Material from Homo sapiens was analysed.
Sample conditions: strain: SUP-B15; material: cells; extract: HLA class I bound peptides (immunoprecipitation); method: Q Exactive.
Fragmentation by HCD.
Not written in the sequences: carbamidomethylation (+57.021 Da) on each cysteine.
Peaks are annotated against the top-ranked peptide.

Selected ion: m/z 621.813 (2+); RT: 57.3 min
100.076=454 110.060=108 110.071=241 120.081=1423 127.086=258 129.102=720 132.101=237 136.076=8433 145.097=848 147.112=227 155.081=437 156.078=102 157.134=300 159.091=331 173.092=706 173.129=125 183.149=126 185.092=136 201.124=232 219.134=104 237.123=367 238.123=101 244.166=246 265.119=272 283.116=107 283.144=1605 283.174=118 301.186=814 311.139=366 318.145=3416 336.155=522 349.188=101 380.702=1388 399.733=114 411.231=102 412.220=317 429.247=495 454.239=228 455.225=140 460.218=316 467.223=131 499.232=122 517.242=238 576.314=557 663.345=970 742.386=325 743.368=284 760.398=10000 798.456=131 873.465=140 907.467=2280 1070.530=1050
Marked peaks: imm(F) (120.081), y1-H2O+ (129.102), imm(Y) (136.076), a2+ (145.097), y1+ (147.112), b2-H2O+ (155.081), b2+ (173.092), int PS (185.092), int TY-CO (237.123), y2+ (244.166), int TY (265.119), int YF-CO (283.144), y3-H2O+ (283.174), y3+ (301.186), int YF (311.139), b3-H2O+ (318.145), b3+ (336.155), y7++ (380.702), y4-NH3+ (412.220), y4+ (429.247), y8++ (454.239), int PSFQ (460.218), int PSFQG (517.242), y5+ (576.314), y6+ (663.345), y7-H2O+ (742.386), y7-NH3+ (743.368), y7+ (760.398), y8+ (907.467), y9+ (1070.530)
Peptide matches:
- ATYFPSFQGPK (confidence 0.99)
Mods: none | Intensity explained: 91% | Backbone bonds with an ion: 9 of 10 | Source protein: Guanine nucleotide-binding protein subunit alpha-15 (GNA15, P30679) | Taxon: Homo sapiens | Observed mass: 1241.611 Da